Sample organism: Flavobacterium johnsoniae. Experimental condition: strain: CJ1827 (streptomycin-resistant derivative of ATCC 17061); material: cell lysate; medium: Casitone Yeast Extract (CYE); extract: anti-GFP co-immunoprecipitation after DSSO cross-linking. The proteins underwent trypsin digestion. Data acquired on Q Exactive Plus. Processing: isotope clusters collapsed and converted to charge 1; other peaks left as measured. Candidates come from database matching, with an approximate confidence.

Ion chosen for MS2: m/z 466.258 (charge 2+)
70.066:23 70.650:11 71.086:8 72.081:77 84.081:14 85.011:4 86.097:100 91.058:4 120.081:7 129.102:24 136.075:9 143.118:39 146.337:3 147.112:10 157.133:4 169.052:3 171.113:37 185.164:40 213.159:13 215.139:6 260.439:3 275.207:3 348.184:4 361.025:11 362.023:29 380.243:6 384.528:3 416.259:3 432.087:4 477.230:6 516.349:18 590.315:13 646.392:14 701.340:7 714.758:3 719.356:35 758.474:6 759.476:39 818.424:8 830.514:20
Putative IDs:
1. IVEIENSK (99%)
Mods: none
Bond coverage: 6 of 7
Neutral mass: 930.501 Da
Ions assigned: 147.11 is y1; 348.18 is y3; 477.23 is y4; 590.32 is y5; 719.36 is y6; 818.42 is y7; 213.16 is b2; 129.10 is y1-H2O; 701.34 is y6-H2O; 185.16 is a2; 72.08 is imm(V); 84.08 is imm(K-NH3); 86.10 is imm(L/I)